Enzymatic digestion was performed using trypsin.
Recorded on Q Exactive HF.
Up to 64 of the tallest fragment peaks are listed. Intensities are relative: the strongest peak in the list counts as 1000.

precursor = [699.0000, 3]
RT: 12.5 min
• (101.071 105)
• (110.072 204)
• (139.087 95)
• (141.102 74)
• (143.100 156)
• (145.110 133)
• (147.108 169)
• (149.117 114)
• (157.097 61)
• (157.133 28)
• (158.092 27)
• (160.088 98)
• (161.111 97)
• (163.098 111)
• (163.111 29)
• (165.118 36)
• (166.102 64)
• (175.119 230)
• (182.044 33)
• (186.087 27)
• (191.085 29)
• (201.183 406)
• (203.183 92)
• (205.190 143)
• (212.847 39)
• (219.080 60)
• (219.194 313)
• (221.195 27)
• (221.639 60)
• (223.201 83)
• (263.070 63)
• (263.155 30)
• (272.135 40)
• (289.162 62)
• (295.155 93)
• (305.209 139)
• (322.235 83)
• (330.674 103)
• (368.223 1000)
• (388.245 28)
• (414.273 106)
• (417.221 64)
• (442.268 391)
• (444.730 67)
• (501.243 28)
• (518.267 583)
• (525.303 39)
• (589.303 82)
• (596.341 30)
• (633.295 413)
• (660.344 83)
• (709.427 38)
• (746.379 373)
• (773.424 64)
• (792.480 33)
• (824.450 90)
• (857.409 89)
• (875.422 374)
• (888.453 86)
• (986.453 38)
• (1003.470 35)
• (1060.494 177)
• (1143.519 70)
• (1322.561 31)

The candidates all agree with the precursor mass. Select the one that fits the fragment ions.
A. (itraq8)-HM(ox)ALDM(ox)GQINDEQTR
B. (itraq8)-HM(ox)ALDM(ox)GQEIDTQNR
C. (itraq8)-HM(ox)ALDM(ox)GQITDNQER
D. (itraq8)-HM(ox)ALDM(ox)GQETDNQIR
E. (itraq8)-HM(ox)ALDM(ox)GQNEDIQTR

Best fit: B
Match counts for b and y ions: 14 for A, 19 for B, 14 for C, 15 for D and 14 for E.

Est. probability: 0.99
Interpreted peaks:
- 518.267: y4
- 633.295: y5
- 442.268: b1
- 875.422: y7
- 746.379: y6
- 175.119: y1
- 110.072: Imm-H
- 1060.494: y9
- 305.209: whole tag
- 414.273: a1
- 101.071: Imm-Q
- 330.674: b3++
- 295.155: b2++
- 824.450: b5-CH4SO
- 857.409: y7-H2O
- 888.453: b5
- 660.344: b3
- 589.303: b2
- 444.730: b5++
- 773.424: b4
- 417.221: y3
- 263.070: int(DM(ox))
- 289.162: y2
- 219.080: int(M(ox)A)
- 221.639: b1++
- 272.135: y2-NH3
- 986.453: y8-NH3
- 709.427: b4-CH4SO
- 1003.470: y8
- 1322.561: y11
- 596.341: b3-CH4SO
- 191.085: int(M(ox)A-CO)
- 501.243: y4-NH3
- 186.087: int(GQ)
- 158.092: y1-NH3